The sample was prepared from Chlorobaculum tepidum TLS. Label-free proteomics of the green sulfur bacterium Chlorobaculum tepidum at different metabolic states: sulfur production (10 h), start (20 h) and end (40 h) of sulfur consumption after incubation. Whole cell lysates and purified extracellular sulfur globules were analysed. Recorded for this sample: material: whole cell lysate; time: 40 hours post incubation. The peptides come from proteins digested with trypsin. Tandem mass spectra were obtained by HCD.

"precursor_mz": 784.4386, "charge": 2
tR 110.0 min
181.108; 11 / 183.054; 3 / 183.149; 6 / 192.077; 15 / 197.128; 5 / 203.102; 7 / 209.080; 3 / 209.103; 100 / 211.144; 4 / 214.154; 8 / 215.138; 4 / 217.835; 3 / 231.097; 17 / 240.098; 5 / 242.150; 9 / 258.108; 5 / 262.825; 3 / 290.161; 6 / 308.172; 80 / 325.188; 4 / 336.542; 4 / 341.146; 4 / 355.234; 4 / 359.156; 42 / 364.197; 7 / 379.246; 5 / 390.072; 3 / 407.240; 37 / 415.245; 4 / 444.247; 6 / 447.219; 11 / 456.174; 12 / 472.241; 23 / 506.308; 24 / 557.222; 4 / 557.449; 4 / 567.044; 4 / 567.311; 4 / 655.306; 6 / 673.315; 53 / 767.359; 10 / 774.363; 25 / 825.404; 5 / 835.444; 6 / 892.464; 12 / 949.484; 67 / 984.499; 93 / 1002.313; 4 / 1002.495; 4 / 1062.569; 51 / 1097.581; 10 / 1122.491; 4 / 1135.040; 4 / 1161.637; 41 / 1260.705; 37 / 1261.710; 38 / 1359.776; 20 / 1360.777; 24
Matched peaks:
y9	835.444
y10	892.464
y11	949.484
y12	1062.569
y13	1161.637
y14	1260.705
y15	1359.776
b2	209.103
b3	308.172
b4	407.240
b5	506.308
b3-H2O	290.161
a2	181.108
a4	379.246
y14 isotope	1261.710
y15 isotope	1360.777
Candidate peptides: {"AHVVVIGGGFGGATVAR": "fairly high"}
Mods: none
Molecular formula: C70H114N22O19
Monoisotopic mass: 1566.8631 Da
Intensity explained: 55%
Backbone bonds with an ion: 7 of 16
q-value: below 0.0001
Protein match: Sulfide dehydrogenase, flavoprotein subunit (fccB-1, Q8KDN1)
Apparently also in the isolation window: TEQLLPITPEGGDAK (2+), giving b2 231.097, b3 359.156, y5 447.219, b4 472.241, y7 673.315, y8 774.363, y10 984.499, y11 1097.581